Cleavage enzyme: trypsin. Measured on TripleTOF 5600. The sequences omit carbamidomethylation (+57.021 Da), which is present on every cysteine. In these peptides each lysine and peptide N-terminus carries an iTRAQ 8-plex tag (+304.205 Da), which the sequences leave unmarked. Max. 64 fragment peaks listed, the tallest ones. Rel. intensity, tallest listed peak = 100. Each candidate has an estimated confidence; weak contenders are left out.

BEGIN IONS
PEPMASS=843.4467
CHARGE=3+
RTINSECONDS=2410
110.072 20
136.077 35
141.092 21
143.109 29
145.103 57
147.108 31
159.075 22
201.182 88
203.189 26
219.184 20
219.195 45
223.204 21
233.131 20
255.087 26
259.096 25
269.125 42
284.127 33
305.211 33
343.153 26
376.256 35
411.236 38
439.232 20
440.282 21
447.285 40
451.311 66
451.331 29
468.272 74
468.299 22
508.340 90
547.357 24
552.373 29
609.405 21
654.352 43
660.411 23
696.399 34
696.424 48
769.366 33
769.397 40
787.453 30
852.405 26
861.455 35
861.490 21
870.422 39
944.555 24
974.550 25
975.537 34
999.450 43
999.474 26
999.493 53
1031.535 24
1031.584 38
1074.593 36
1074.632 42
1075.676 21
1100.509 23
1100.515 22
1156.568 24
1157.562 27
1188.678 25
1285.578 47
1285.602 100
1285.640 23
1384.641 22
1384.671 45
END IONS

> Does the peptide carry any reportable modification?
No, there is none to report.

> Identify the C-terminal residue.
K (lysine).

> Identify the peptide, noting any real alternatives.
#1 YWDTETGQVISTFSTGK	99%

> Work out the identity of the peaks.
y1: 451.311
y2: 508.340
y4: 696.424
y7: 1031.584
b1: 468.272
b2: 654.352
b3: 769.397
b4: 870.422
b5: 999.474
b6: 1100.515
b7: 1157.562
b8: 1285.602
b9: 1384.671
b4-18: 852.405
a1: 440.282
immonium Y: 136.077
tag ion: 305.211

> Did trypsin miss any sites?
Missed sites: 0.